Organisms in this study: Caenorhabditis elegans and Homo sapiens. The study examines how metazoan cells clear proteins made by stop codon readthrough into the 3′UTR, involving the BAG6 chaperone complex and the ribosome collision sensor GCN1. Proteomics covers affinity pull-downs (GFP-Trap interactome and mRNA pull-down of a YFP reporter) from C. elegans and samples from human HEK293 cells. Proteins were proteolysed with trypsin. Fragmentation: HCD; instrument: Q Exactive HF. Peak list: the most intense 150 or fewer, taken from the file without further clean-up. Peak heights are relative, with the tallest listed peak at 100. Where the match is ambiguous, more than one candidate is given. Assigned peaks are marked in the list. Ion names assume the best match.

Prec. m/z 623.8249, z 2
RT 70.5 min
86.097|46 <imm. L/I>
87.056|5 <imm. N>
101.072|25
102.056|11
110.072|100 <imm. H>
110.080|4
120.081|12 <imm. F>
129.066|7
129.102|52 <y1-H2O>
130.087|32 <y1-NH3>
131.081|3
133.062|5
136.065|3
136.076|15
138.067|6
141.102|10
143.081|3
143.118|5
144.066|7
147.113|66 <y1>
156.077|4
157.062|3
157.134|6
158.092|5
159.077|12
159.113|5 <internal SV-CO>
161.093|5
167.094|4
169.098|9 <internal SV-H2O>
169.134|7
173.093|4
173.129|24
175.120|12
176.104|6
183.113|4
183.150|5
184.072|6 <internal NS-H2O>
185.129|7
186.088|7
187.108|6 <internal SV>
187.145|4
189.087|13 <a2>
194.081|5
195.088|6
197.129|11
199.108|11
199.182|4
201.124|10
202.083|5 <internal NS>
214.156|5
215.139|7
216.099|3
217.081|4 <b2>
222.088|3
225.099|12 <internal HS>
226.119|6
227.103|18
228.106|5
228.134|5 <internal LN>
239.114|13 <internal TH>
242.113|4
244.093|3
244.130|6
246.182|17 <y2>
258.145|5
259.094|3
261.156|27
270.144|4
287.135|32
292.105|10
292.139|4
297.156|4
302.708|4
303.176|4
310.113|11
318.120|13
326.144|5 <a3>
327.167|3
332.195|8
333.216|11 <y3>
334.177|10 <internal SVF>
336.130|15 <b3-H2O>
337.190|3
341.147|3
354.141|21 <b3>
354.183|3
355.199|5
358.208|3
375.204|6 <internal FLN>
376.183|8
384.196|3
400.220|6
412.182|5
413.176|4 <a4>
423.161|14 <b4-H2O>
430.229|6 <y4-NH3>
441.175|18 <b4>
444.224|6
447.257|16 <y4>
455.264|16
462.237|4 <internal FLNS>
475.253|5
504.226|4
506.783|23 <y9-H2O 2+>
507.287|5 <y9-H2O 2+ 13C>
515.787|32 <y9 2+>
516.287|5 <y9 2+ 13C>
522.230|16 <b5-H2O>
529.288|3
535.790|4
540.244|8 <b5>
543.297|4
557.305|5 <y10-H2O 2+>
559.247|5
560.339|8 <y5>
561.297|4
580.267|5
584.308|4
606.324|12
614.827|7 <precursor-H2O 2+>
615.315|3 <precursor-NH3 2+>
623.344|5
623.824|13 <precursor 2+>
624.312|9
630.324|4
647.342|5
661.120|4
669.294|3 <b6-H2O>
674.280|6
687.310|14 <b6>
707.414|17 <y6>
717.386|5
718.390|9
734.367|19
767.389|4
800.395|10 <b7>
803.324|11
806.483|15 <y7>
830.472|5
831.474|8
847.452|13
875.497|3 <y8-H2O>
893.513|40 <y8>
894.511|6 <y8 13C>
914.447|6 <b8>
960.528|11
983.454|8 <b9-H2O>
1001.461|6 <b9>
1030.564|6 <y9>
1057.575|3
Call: DTHSVFLNSVK, 99%
Modified residues: none | Chemical formula: C55H87N15O18 | Share of listed intensity explained: 53% | Protein: Dolichyl-diphosphooligosaccharide--protein glycosyltransferase 48 kDa subunit (ostb-1, P45971) | Residues: 34-44 | Protein's organism: Caenorhabditis elegans | Precursor neutral mass: 1245.635 Da